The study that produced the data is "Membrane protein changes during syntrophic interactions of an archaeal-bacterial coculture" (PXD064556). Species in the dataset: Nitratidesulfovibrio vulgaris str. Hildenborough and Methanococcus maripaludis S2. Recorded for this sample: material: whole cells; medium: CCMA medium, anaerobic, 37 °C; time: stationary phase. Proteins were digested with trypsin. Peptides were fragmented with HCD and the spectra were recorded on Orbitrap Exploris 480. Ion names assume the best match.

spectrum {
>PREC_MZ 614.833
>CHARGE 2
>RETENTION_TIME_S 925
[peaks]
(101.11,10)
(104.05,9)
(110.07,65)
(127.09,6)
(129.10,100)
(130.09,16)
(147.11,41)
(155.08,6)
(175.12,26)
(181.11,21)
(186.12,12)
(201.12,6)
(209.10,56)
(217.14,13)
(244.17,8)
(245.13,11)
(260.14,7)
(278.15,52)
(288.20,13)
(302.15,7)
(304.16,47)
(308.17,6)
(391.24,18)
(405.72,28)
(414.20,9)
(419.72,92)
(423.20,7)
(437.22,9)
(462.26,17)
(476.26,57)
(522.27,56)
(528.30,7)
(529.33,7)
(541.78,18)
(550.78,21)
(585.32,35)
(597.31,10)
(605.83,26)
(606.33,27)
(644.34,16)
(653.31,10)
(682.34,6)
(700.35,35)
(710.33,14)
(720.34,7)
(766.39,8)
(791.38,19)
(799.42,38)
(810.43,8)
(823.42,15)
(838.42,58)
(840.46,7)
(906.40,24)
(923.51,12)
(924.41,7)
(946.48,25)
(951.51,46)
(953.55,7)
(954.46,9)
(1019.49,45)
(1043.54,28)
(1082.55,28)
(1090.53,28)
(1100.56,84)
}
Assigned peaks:
* 147.11 = y1
* 278.15 = y2
* 391.24 = y3
* 528.30 = y4
* 585.32 = y5
* 700.35 = y6
* 799.42 = y7
* 946.48 = y8
* 1043.54 = y9
* 522.27 = y9++
* 1100.56 = y10
* 550.78 = y10++
* 186.12 = b2
* 644.34 = b6
* 838.42 = b8
* 419.72 = b8++
* 951.51 = b9
* 476.26 = b9++
* 1082.55 = b10
* 541.78 = b10++
* 129.10 = y1-H2O
* 130.09 = y1-NH3
* 260.14 = y2-H2O
* 682.34 = y6-H2O
* 101.11 = a1
* 810.43 = a8
* 923.51 = a9
* 605.83 = p-H2O++
* 127.09 = internal GP-CO
* 155.08 = internal GP
* 217.14 = internal PF-CO
* 245.13 = internal PF
* 302.15 = internal GPF
* 308.17 = internal GHL
* 423.20 = internal DGHL
* 653.31 = internal PFVDGH
* 104.05 = imm. M
* 110.07 = imm. H
* 606.33 = p-H2O++ 13C
Shortlist:
1. KGPFVDGHLMK, 99%
Chemical formula: C56H89N15O14S
Backbone bonds with an ion: 10 of 10
Precursor neutral mass: 1227.651 Da
Order taken from the database: none
Likely interfering peptide: HALDAAMVDER/2 at m/z 614.30, with y1 175.12, b2 209.10, y2 304.16, b4 437.22, b7 710.33, y6 720.34, y7 791.38, y8 906.40, y9 1019.49, y10 1090.53